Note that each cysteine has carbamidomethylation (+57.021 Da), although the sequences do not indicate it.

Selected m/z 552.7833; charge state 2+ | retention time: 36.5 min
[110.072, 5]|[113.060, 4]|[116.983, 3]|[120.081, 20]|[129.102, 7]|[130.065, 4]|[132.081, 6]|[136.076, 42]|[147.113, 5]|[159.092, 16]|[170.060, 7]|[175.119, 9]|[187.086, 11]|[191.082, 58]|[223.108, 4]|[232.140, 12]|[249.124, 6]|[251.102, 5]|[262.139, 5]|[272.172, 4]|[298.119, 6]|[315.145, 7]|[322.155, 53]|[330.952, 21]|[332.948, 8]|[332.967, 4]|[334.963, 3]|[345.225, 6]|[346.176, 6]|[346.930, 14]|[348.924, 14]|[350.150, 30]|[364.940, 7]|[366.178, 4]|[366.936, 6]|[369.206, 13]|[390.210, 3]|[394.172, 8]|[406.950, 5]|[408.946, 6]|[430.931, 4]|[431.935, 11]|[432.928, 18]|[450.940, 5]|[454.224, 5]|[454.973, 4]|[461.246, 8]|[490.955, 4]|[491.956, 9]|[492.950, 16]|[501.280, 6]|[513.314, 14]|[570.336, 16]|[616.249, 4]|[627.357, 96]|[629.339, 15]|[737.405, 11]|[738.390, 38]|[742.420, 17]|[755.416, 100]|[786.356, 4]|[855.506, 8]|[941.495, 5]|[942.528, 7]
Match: YWQGGPALGR (confidence 0.99)
Modified residues: none; Chemical formula: C51H73N15O13; Calculated monoisotopic mass: 1103.5512 Da; Precursor error: +0.7 ppm; From protein: CD70 antigen (CD70, P32970); Residues: 74-83; Precursor neutral mass: 1103.552 Da
Peak identities:
mz,ion
175.12,y1
232.14,y2
345.23,y3
513.31,y5
570.34,y6
627.36,y7
755.42,y8
941.50,y9
350.15,b2
738.39,y8-NH3
322.16,a2
315.15,int(WQ)
136.08,immonium Y
159.09,immonium W

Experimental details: The sample under study is from Homo sapiens. Spectra were acquired by HCD fragmentation.